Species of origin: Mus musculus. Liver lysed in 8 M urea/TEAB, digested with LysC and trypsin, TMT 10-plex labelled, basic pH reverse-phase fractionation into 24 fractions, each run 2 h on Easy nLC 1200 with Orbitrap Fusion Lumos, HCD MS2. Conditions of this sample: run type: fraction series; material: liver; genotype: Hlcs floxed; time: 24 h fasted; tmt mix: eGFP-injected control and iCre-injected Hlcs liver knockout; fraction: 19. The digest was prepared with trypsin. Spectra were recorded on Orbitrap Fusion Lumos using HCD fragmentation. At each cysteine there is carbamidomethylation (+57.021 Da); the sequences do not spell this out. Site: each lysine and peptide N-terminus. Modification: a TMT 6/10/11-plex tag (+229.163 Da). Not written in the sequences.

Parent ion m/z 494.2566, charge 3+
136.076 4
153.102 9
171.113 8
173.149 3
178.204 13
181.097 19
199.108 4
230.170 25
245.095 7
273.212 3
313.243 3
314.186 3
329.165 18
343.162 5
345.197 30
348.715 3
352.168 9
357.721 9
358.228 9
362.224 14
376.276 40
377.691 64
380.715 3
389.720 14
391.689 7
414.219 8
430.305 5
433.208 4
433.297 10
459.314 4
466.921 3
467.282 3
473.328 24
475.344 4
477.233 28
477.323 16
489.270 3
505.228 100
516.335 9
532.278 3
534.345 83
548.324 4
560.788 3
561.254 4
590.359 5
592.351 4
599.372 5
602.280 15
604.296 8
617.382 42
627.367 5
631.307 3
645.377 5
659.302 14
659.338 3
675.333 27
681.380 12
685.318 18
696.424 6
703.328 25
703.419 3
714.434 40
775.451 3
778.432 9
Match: DCPTPM(ox)GTK, probability 0.99
Elemental formula: C56[13C]8H107N13[15N]2O20S2
Calculated monoisotopic mass: 1479.7467 Da
Error: +0.8 ppm
Share of listed intensity explained: 65%
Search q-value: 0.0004
Organism: Mus musculus
Neutral mass: 1479.748 Da
Marked peaks: 171.113: int(PT-CO); 181.097: int(PT-H2O); 199.108: int(PT); 230.170: whole tag; 245.095: int(PM(ox)); 345.197: b1; 357.721: y5-CH4SO++; 376.276: y1; 380.715: y5-H2O++; 389.720: y5++; 459.314: y2-H2O; 477.233: a2; 477.323: y2; 505.228: b2; 516.335: y3-H2O; 534.345: y3; 602.280: b3; 617.382: y4-CH4SO; 675.333: a4; 681.380: y4; 685.318: b4-H2O; 703.328: b4; 714.434: y5-CH4SO; 778.432: y5